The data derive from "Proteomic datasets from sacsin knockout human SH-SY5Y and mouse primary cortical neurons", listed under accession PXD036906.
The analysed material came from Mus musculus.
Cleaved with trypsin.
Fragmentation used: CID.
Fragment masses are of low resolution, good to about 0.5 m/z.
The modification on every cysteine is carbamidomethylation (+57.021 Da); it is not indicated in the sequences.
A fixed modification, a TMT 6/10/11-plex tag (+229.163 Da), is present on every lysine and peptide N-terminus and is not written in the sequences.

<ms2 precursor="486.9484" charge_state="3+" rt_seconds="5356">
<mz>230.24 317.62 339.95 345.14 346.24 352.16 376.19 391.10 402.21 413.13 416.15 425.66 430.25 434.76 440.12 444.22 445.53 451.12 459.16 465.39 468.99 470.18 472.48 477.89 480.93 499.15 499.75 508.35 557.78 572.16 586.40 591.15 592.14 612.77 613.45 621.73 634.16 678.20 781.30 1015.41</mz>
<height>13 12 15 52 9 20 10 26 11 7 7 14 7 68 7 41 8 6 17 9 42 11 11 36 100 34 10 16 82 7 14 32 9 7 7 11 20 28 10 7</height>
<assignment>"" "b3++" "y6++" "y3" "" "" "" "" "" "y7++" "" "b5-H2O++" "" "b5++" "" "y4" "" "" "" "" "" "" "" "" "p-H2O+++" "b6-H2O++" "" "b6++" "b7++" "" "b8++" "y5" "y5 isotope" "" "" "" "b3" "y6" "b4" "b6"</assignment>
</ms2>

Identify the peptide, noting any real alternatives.
1. LYQFSFVGLR, 99%

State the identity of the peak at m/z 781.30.
That's b4 at m/z 781.30, in other words the first 4 residues (LYQF), charge 1+.

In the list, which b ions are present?
b3, b4, b5, b6, b7 and b8.

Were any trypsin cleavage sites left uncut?
No site was missed.